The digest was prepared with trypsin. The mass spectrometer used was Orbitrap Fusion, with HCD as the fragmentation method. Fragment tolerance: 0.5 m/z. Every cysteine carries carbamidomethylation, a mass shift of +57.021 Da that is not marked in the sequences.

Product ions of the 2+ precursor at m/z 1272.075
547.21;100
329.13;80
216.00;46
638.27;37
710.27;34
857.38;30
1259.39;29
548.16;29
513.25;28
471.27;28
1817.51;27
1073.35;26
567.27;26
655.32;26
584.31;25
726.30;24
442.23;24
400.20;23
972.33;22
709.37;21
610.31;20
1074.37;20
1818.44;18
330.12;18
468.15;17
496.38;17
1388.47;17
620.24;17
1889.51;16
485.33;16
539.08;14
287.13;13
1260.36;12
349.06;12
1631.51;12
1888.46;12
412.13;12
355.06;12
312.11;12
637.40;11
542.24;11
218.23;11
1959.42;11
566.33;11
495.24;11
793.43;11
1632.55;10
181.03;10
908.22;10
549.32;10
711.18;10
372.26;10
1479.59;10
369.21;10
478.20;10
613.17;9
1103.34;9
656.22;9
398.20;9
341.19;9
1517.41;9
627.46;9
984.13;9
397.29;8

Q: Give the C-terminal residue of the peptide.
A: K, lysine.

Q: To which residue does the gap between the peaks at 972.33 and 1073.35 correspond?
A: The gap comes to 101.02. The residue that fits is threonine (T), residue mass 101.05.

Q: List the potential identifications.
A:
1. TNLLAAAAGENEEWTDM[+15.9949]YPTMAK [99%]

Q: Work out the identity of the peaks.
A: 216.00 is b2, 312.11 is b3-NH3, 329.13 is b3, 349.06 is y3, 442.23 is b4, 485.33 is a5, 495.24 is b5-H2O, 513.25 is b5, 547.21 is y5, 548.16 is y5 iso1, 566.33 is b6-H2O, 567.27 is b6-NH3, 584.31 is b6, 637.40 is b7-H2O, 638.27 is b7-NH3, 655.32 is b7, 656.22 is b7 iso1, 709.37 is b8-NH3, 710.27 is y6, 711.18 is y6 iso1, 726.30 is b8, 857.38 is y7, 972.33 is y8, 1073.35 is y9, 1074.37 is y9 iso1, 1259.39 is y10, 1260.36 is y10 iso1, 1388.47 is y11, 1517.41 is y12, 1631.51 is y13, 1632.55 is y13 iso1, 1817.51 is y15, 1818.44 is y15 iso1